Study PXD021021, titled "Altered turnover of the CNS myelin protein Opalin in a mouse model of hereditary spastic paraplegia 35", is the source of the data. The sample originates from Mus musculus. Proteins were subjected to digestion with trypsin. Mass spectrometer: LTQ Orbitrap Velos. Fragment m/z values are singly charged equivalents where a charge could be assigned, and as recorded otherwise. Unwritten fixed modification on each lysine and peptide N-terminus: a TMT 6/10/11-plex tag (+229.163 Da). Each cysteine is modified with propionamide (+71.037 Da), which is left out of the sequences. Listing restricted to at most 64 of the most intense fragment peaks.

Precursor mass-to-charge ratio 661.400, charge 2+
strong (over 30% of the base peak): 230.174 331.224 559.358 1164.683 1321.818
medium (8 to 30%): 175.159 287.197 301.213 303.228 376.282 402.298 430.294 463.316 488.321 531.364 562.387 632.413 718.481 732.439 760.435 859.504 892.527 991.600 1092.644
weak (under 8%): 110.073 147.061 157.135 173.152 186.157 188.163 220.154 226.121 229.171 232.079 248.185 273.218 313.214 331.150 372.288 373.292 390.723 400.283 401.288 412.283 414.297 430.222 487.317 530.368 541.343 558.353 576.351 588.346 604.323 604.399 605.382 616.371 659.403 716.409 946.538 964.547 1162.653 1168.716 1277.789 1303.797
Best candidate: TVCGVVSK (confidence 99%)
Mods: only the fixed ones
Monoisotopic mass: 1320.7841 Da
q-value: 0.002
Species: Mus musculus
Order not fixed by the main ion series: G4-V5
Explained peaks: 230.17 -> cleaved tag | 303.23 -> a1 | 331.15 -> internal-VCG | 331.22 -> b1 | 376.28 -> y1 | 402.30 -> a2 | 412.28 -> b2-H2O | 430.22 -> internal-VCGV | 430.29 -> b2 | 463.32 -> y2 | 562.39 -> y3 | 576.35 -> a3 | 718.48 -> y5 | 732.44 -> a5 | 760.44 -> b5 | 859.50 -> b6 | 892.53 -> y6 | 946.54 -> b7 | 991.60 -> y7 | 1321.82 -> precursor